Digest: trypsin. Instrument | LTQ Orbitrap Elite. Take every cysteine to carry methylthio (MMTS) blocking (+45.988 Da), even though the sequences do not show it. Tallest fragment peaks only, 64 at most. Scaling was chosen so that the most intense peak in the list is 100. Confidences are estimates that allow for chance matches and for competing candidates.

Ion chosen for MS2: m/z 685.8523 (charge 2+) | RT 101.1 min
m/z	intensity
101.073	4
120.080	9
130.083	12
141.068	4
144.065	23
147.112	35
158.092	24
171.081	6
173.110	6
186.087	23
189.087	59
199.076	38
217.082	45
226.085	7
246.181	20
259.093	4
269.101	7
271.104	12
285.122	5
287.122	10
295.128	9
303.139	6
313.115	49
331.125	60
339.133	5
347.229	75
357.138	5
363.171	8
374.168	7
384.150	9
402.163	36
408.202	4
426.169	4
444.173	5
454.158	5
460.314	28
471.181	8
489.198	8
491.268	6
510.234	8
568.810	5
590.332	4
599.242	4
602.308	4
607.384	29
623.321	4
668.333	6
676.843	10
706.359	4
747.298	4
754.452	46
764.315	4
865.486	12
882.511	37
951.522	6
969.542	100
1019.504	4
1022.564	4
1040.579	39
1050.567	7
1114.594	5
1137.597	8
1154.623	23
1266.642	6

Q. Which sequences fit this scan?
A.
1. DTNASQFFITVK | 99%

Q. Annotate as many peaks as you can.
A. 120.080 Imm-F, 147.112 y1, 158.092 internal NA-CO, 186.087 internal NA, 189.087 a2, 217.082 b2, 246.181 y2, 313.115 b3-H2O, 331.125 b3, 347.229 y3, 374.168 a4, 384.150 b4-H2O, 402.163 b4, 460.314 y4, 471.181 b5-H2O, 489.198 b5, 510.234 internal SQFF, 568.810 y10-H2O 2+, 599.242 b6-H2O, 607.384 y5, 676.843 prec-H2O 2+, 747.298 b7-NH3, 754.452 y6, 764.315 b7, 865.486 y7-NH3, 882.511 y7, 969.542 y8, 1022.564 y9-H2O, 1040.579 y9, 1137.597 y10-NH3, 1154.623 y10